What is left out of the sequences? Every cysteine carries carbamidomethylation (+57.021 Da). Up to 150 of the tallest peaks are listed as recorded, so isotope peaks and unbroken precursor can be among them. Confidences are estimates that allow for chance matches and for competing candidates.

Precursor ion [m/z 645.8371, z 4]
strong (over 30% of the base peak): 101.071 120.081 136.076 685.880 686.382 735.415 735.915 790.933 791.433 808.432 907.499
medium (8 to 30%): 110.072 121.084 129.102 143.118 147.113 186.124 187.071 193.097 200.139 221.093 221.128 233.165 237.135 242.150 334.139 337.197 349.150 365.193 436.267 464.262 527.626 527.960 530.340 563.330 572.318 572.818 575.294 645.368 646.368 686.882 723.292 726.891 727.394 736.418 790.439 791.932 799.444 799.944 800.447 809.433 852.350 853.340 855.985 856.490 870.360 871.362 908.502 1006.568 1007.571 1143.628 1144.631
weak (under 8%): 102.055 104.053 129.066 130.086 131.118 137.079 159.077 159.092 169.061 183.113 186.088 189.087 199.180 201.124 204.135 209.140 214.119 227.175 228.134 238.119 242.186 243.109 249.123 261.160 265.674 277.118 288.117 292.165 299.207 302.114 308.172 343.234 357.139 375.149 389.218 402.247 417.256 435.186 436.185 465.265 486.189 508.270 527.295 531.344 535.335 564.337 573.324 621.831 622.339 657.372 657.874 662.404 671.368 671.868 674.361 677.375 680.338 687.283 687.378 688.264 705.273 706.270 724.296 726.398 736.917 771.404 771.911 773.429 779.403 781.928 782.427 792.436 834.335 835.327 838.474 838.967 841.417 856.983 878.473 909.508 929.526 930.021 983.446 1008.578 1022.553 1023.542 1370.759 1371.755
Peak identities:
y1 +K: 147.113
y3 +NR: 417.256
y4 +I: 530.340
y4++: 265.674
y6 +YD: 808.432
y7 +V: 907.499
y8 +V: 1006.568
y9 +H: 1143.628
y9++: 572.318
y11++ +GI: 657.372
y12 +G: 1370.759
y12++: 685.880
y13++ +V: 735.415
y14++ +Q: 799.444
y15++ +L: 855.985
y16++ +F: 929.526
y18++ +GE: 1022.553
b2 +YG: 221.093
b3 +Q: 349.150
b4 +S: 436.185
b7 +TGE: 723.292
b8 +F: 870.360
b9 +L: 983.446
y1-H2O: 129.102
y1-NH3: 130.086
y14-H2O++: 790.439
y14-NH3++: 790.933
b7-NH3: 706.270
b8-H2O: 852.350
b8-NH3: 853.340
a2: 193.097
int. TG: 159.077
int. GE-H2O: 169.061
int. GQ: 186.088
int. GE: 187.071
int. ST: 189.087
int. QV-CO: 200.139
int. HV-CO: 209.140
int. VGG: 214.119
int. QV: 228.134
int. FL-CO: 233.165
int. HV: 237.135
int. LQ: 242.150
int. EF-CO: 249.123
int. FL: 261.160
int. EF: 277.118
int. TGE: 288.117
int. GIH: 308.172
int. GEF: 334.139
int. GGIH: 365.193
int. STGE: 375.149
int. FLQ: 389.218
int. TGEF: 435.186
Q immonium: 101.071
E immonium: 102.055
H immonium: 110.072
F immonium: 120.081
Y immonium: 136.076
F immonium 13C: 121.084
Y immonium 13C: 137.079
y4 13C: 531.344
y9++ 13C: 572.818
y9++ 13C2: 573.324
y11++ 13C: 657.874
y12++ 13C: 686.382
y12++ 13C2: 686.882
y12++ 13C3: 687.378
b7 13C: 724.296
y13++ 13C: 735.915
y13++ 13C2: 736.418
y13++ 13C3: 736.917
y14-NH3++ 13C: 791.433
y14-NH3++ 13C2: 791.932
y14-NH3++ 13C3: 792.436
y14++ 13C: 799.944
y14++ 13C2: 800.447
y6 13C: 809.433
y15++ 13C: 856.490
b8 13C: 871.362
y7 13C: 908.502
y7 13C2: 909.508
y16++ 13C: 930.021
y8 13C: 1007.571
y8 13C2: 1008.578
y9 13C: 1144.631
y12 13C: 1371.755
Match: YGQSTGEFLQVGGIHVVYDINRK [near certain]
Mods: none
Elemental formula: C116H178N32O35
Calculated mass: 2579.3132 Da
Precursor mass error: +2.3 ppm
Backbone bonds with an ion: 17 of 22
Source protein: 5'-nucleotidase (Nt5e, Q61503)
Organism: Mus musculus
Order not shown by the fragments: Y1-G2, G6-E7, G13-I14, Y18-D19, N21-R22

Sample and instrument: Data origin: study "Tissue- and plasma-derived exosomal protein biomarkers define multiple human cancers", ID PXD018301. Organisms in this study: Homo sapiens and Mus musculus. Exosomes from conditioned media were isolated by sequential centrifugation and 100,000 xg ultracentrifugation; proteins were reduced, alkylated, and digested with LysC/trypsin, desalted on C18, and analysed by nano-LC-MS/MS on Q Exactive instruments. Recorded for this sample: strain: 4T1 (breast cancer cell line); material: exosomes from cell culture supernatant; extract: sequential ultracentrifugation, tryptic digest. For digestion, trypsin was used. Fragmentation technique: HCD.